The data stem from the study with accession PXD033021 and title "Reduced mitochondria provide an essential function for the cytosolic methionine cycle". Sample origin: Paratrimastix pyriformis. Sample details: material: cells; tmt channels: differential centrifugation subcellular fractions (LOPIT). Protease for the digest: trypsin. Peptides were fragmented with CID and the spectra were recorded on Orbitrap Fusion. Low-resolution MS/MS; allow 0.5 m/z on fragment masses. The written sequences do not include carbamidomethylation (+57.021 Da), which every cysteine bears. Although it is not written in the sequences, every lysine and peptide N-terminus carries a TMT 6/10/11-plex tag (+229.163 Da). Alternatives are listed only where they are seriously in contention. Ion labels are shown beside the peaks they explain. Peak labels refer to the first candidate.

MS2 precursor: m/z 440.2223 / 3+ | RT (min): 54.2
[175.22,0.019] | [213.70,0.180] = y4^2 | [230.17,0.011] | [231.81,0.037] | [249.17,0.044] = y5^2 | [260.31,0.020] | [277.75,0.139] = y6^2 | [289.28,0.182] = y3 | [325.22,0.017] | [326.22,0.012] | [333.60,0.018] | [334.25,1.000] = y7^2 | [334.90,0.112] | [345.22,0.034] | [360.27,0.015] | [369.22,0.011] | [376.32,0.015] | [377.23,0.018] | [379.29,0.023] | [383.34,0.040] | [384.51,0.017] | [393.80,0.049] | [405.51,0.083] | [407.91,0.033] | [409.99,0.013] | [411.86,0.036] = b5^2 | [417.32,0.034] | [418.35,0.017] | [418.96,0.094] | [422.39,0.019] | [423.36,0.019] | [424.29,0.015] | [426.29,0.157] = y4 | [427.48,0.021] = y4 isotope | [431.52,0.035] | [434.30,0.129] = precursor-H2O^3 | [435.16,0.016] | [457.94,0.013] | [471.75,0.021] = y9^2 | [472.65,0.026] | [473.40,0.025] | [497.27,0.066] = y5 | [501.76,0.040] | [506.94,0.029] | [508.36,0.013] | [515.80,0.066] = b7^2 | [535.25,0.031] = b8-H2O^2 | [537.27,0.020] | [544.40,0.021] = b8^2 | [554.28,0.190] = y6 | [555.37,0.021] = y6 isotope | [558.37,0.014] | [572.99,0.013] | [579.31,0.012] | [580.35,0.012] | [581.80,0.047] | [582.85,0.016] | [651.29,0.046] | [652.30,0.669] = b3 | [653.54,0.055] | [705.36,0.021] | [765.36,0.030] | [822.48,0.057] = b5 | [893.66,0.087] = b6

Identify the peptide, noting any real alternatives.
FCDLGAHGGR
How sure: very strong